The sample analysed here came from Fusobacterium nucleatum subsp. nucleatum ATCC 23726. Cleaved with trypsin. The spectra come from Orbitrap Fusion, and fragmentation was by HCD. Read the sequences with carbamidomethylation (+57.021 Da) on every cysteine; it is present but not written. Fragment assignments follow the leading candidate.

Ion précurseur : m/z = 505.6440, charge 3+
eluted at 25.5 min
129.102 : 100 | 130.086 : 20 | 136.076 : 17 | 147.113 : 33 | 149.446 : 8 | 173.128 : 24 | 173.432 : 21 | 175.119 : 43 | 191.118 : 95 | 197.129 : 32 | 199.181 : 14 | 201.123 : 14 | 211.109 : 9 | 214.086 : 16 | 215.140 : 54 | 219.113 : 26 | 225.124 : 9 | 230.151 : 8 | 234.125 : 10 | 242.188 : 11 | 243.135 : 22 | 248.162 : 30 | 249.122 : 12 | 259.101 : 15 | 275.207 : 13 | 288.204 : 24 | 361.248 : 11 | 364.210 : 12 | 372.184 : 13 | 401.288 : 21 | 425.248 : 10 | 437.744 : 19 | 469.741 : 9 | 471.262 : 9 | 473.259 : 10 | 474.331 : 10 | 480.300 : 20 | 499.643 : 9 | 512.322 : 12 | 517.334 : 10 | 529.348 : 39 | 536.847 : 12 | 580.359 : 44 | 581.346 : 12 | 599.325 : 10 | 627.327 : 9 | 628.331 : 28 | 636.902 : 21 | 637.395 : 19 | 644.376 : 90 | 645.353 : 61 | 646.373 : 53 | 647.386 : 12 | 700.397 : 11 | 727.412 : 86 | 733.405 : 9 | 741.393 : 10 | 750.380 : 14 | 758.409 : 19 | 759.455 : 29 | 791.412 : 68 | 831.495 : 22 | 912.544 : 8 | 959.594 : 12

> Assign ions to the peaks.
129.102 is y1-H2O+, 130.086 is y1-NH3+, 147.113 is y1+, 215.140 is a2+, 225.124 is b2-H2O+, 230.151 is y2-H2O+, 243.135 is b2+, 248.162 is y2+, 361.248 is y3+, 471.262 is int(LKND), 474.331 is y4+, 480.300 is y8++, 499.643 is p-H2O+++, 536.847 is y9++, 580.359 is y10++, 636.902 is y11++, 831.495 is y7+, 959.594 is y8+

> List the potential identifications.
ELLSLKNDKLITK
Confidence in the match: confident, 99%